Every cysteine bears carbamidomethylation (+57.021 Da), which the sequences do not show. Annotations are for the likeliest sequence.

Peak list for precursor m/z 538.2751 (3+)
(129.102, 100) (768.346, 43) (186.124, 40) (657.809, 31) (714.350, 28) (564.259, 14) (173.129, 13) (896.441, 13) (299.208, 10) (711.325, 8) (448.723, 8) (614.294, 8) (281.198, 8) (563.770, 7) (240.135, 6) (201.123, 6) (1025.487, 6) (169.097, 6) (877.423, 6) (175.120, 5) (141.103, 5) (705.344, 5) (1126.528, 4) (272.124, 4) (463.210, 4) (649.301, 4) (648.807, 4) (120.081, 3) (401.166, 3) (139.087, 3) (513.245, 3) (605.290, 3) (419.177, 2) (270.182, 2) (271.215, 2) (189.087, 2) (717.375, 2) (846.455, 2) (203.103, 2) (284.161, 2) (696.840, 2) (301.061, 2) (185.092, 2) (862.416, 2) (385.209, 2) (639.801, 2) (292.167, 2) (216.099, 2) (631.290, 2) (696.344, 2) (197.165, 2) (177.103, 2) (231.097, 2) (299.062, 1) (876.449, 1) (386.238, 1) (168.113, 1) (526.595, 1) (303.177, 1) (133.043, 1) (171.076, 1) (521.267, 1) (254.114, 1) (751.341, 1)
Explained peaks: 175.120 [y1+]; 303.177 [y2+]; 463.210 [y3+]; 564.259 [y4+]; 711.325 [y5+]; 768.346 [y6+]; 896.441 [y7+]; 448.723 [y7++]; 1025.487 [y8+]; 513.245 [y8++]; 1126.528 [y9+]; 563.770 [y9++]; 614.294 [y10++]; 657.809 [y11++]; 714.350 [y12++]; 186.124 [b2+]; 299.208 [b3+]; 386.238 [b4+]; 717.375 [b7+]; 605.290 [y10-H2O++]; 648.807 [y11-H2O++]; 649.301 [y11-NH3++]; 705.344 [y12-H2O++]; 168.113 [b2-H2O+]; 169.097 [b2-NH3+]; 281.198 [b3-H2O+]; 141.103 [b3-H2O++]; 271.215 [a3+]; 171.076 [ST-H2O internal]; 173.129 [IS-CO internal]; 185.092 [TT-H2O internal]; 189.087 [ST internal]; 201.123 [IS internal]; 203.103 [TT internal]; 231.097 [TE internal]; 419.177 [STTE internal]; 120.081 [Imm-F]; 133.043 [Imm-C(cam)]
Proposed sequence: GKISTTEKGFTCQR, very high, 99%
Modified residues: only the fixed ones
Molecular formula: C67H113N21O23S
Theoretical neutral mass: 1611.8039 Da
Error: -0.3 ppm
Explained intensity: 67%
Bond coverage: 12 of 13
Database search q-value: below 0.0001
Protein match: Plasminogen (plg, A0A8C4EPU0)
Protein positions: 195-208
Residues the ladder does not order: G1-K2

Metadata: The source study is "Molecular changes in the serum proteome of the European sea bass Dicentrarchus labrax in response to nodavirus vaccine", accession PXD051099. The material is from Dicentrarchus labrax. Sample details: material: blood serum. Digested with trypsin. The instrument in this experiment was Orbitrap Exploris 480.